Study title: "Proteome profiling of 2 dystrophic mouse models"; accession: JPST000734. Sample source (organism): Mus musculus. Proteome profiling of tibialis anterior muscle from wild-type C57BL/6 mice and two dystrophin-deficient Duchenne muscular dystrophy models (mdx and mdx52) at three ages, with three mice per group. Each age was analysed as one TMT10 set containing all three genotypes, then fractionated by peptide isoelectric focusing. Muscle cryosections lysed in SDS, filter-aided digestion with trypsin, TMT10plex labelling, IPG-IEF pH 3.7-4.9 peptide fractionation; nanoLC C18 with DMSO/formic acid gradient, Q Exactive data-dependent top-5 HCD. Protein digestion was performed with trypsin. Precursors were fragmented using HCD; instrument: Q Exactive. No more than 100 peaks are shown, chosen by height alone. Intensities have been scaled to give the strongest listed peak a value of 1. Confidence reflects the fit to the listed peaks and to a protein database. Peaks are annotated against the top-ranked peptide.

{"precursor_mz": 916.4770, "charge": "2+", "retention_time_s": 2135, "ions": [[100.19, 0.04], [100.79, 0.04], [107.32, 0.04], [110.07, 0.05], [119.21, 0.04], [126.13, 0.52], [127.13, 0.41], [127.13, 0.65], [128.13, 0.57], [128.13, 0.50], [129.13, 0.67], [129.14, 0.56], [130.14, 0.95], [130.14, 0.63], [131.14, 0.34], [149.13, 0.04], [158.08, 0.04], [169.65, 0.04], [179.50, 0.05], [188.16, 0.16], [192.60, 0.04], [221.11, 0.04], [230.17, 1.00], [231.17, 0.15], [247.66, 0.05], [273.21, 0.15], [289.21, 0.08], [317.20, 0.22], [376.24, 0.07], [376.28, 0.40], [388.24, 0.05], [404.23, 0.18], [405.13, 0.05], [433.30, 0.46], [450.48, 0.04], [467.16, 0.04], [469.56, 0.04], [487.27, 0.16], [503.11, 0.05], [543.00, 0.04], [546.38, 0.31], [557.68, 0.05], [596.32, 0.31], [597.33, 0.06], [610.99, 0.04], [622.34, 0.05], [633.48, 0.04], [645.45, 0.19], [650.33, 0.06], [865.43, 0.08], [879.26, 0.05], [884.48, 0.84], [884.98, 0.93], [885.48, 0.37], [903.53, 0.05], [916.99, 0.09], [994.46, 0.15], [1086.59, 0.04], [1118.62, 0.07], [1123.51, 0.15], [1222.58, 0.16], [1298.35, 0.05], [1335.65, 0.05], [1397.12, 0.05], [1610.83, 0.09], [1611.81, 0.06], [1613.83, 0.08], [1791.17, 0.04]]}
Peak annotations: 376.28 y1 | 433.30 y2 | 546.38 y3 | 645.45 y4 | 903.53 y6 | 1118.62 y8 | 317.20 b1 | 404.23 b2 | 487.27 b3-CH4SO | 650.33 b4-CH4SO | 865.43 b6-CH4SO | 994.46 b7-CH4SO | 1123.51 b8-CH4SO | 1222.58 b9-CH4SO | 289.21 a1 | 376.24 a2 | 884.48 parent-CH4SO²⁺ | 230.17 cleaved tag | 126.13 reporter | 127.13 reporter | 127.13 reporter | 128.13 reporter | 128.13 reporter | 129.13 reporter | 129.14 reporter | 130.14 reporter | 130.14 reporter | 131.14 reporter | 231.17 cleaved tag 13C | 884.98 parent-CH4SO²⁺ 13C | 885.48 parent-CH4SO²⁺ 13C2
Putative peptide: [+229.1629]-SSM[+15.9949]YSQEEVLGK[+229.1629]
Confidence: very likely
Modified residues: a TMT 6/10/11-plex tag on the N-terminus, oxidation on M3 and a TMT 6/10/11-plex tag on K12
Error: -2.4 ppm
Backbone bonds with an ion: 8 of 11
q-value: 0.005
Protein: Nuclear pore complex protein Nup133 (Nup133, Q8R0G9)
Location: 746-757
Residues the ladder does not order: M3-Y4, S5-Q6